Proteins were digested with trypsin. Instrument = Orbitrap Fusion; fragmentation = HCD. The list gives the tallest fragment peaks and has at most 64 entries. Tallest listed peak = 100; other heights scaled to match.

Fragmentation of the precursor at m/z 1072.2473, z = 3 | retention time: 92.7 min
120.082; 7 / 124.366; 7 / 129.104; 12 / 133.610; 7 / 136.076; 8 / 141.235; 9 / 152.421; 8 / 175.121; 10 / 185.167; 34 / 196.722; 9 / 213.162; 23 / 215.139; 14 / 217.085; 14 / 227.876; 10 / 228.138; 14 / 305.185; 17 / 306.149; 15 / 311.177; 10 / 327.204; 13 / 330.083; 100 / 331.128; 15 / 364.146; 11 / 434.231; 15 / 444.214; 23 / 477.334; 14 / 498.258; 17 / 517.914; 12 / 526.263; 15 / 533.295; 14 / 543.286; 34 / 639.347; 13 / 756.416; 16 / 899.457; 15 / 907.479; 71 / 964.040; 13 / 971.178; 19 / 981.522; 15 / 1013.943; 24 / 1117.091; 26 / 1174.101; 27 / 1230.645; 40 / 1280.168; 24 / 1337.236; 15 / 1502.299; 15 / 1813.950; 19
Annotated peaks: 305.185 y_3, 434.231 y_4, 533.295 y_5, 1813.950 y_17, 907.479 y_17++, 1174.101 y_22++, 1230.645 y_23++, 1280.168 y_24++, 213.162 b_2, 543.286 b_5, 129.104 y_1-H2O, 526.263 b_5-NH3, 639.347 b_6-NH3, 185.167 a_2, 306.149 TGF internal, 327.204 NLV internal, 331.128 SEN internal, 444.214 SENL internal, 120.082 immonium F
Putative peptide: IVSENLVLDTGFIPNAEKNEVVSNVVETGK [90%]
PTMs: none
Chemical formula: C141H232N36O49
Mass error: +13.4 ppm
Share of listed intensity explained: 50%
Cleavages seen: 9 of 29
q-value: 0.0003
Measured neutral mass: 3213.720 Da
Residues whose order the peaks leave open: I1-V2, S3-N5, D9-I13, P14-V25, T28-K30